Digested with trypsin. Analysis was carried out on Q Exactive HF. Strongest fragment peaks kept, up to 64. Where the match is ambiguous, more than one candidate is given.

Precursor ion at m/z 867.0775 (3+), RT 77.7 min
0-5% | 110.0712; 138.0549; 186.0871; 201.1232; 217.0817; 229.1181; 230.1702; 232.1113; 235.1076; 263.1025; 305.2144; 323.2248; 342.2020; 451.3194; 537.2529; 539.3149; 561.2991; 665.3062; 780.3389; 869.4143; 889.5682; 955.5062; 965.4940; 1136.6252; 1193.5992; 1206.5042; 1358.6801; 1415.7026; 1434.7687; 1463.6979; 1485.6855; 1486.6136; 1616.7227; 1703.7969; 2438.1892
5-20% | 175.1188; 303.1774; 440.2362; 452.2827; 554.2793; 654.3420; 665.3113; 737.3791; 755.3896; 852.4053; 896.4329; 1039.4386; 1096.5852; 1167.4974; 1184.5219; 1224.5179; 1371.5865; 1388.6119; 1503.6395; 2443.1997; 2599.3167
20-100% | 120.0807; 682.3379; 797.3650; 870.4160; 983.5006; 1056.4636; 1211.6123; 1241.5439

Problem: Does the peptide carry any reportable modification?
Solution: Yes. The peptide carries the following: a TMTpro tag on the N-terminus and carbamidomethylation on C12.

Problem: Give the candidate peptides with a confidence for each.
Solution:
#1 [TMTpro]-FSDTDLLDFGQC[Carbamidomethyl]VDQNHQR: 99%

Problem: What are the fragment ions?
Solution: imm. H 110.0712, imm. F 120.0807, y1 175.1188, internal GQ 186.0871, internal DL-CO 201.1232, internal DT 217.0817, internal DL 229.1181, internal DF-CO 235.1076, internal DF 263.1025, y2 303.1774, intact tag 305.2144, internal DLL 342.2020, y3 440.2362, b1 452.2827, y4-NH3 537.2529, b2 539.3149, y4 554.2793, b3 654.3420, y5-NH3 665.3113, y5 682.3379, b4-H2O 737.3791, b4 755.3896, y6-NH3 780.3389, y6 797.3650, b5-H2O 852.4053, b5 870.4160, y7 896.4329, a6 955.5062, b6-H2O 965.4940, b6 983.5006, y8-NH3 1039.4386, y8 1056.4636, b7 1096.5852, y9-NH3 1167.4974, y9 1184.5219, b8-H2O 1193.5992, b8 1211.6123, y10-NH3 1224.5179, y10 1241.5439, b9 1358.6801, y11-NH3 1371.5865, y11 1388.6119, b10 1415.7026, y12-NH3 1486.6136, y12 1503.6395, y13 1616.7227, b12 1703.7969

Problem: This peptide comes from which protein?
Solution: N-acetylneuraminate lyase (Npl, Q66H59), residues 174 to 192 (not unique: other genes encoding it, 1).

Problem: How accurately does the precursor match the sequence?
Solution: Computed m/z 867.0771, giving +0.5 ppm error.